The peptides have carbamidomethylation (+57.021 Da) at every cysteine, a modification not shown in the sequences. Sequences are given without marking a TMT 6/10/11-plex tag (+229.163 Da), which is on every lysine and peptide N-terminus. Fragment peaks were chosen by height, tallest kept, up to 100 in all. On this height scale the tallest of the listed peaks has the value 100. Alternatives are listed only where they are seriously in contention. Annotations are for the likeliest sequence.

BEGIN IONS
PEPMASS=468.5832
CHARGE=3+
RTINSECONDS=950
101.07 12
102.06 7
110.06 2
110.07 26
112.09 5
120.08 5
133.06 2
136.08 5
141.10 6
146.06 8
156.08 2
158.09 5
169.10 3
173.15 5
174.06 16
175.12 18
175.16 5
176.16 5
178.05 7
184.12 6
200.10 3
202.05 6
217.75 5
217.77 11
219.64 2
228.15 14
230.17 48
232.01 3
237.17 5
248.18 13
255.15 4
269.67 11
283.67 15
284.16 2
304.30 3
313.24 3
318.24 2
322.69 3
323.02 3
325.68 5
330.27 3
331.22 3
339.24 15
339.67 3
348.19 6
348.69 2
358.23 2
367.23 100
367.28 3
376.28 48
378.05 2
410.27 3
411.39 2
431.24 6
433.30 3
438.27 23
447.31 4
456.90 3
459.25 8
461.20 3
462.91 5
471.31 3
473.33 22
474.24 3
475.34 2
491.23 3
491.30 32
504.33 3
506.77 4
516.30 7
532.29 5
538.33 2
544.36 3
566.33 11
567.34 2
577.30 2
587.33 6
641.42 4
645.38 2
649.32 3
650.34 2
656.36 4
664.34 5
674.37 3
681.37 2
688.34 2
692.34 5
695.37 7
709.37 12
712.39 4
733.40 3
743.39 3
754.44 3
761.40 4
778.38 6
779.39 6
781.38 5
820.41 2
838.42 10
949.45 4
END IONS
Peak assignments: 367.23 is b1; 376.28 is y1; 230.17 is cleaved tag; 491.30 is y2; 110.07 is H immonium; 438.27 is b2; 283.67 is b3²⁺; 339.24 is a1; 709.37 is y3; 101.07 is Q immonium; 566.33 is b3; 838.42 is y4; 695.37 is b4; 102.06 is E immonium; 184.12 is b1²⁺; 348.19 is b4²⁺; 692.34 is y3-NH3; 462.91 is precursor-NH3³⁺; 949.45 is y5-NH3; 410.27 is a2; 339.67 is b4-NH3²⁺; 200.10 is internal-AQ; 538.33 is a3; 219.64 is b2²⁺
Ranked matches:
- HAQEW[+31.9898]DK [90%]
Theoretical neutral mass: 1402.7247 Da | Error: +2.2 ppm | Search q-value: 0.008 | Protein match: Amine oxidase [flavin-containing] A (Maoa, P21396) | Species: Rattus norvegicus

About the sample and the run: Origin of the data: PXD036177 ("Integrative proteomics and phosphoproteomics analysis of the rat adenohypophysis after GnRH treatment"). Sample organism: Rattus norvegicus. Sample details: material: adenohypophysis; multiplexed conditions: negative control and GnRH (gonadorelin) treated. The proteins had been digested by trypsin. The instrument in this experiment was Q Exactive HF; ions were fragmented by HCD.